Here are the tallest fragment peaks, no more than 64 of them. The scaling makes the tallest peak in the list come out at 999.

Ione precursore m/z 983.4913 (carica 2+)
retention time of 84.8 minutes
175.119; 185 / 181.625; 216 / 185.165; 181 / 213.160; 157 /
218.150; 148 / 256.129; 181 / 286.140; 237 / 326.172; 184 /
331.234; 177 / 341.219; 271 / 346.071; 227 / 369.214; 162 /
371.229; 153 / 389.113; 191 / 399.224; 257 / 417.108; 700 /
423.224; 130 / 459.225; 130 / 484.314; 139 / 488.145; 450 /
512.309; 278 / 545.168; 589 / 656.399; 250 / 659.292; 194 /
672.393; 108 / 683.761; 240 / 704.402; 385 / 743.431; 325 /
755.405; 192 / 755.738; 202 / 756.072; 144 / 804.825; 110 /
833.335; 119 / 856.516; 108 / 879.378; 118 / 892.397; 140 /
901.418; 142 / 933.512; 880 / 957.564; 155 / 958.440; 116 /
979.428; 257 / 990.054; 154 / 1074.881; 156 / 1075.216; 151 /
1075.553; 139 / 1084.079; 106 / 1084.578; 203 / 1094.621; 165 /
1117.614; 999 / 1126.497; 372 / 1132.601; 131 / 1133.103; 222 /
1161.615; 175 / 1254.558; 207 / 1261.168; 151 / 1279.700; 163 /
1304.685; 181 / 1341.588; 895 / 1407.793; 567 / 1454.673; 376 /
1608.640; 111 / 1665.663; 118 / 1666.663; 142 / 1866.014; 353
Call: LGDLLISQFSGSNAEQMR
P(correct): 0.99
Modified residues: none
Molecular formula: C83H136N24O29S
Monoisotopic mass: 1964.9626 Da
Explained intensity: 22%
Backbone bonds with an ion: 9 of 17
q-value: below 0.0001
From protein: Rho guanine nucleotide exchange factor 2 (Arhgef2, G3HGA3)
Protein positions: 364-381
Species: Cricetulus griseus
Measured neutral mass: 1964.968 Da
Labelled peaks: y1 at 175.119 | b3 at 286.140 | a4 at 371.229 | b4 at 399.224 | a5 at 484.314 | b5 at 512.309 | y8 at 892.397 | y9 at 979.428 | y10 at 1126.497 | y11 at 1254.558 | y12 at 1341.588 | y13 at 1454.673
Apparently also in the isolation window: LVQSGTEPSALPFVDPNSRPLAPEVSIK, 3+, precursor 983.53. Ions: b2 at 213.160 | b3 at 341.219 | y6 at 672.393 | y7 at 743.431 | y8 at 856.516 | y13 at 1407.793 | y17 at 1866.014

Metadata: The sample analysed here came from Cricetulus griseus. Sample details: strain: CHO-K1GS (non-antibody producing); material: cell pellet; medium: CD FortiCHO with 4 mM L-glutamine; treatment: cycloheximide before harvest; dose: 100 µg/ml for 5 min; time: 96 h (exponential phase). The protease here was trypsin. Which instrument and fragmentation? Orbitrap Eclipse and HCD.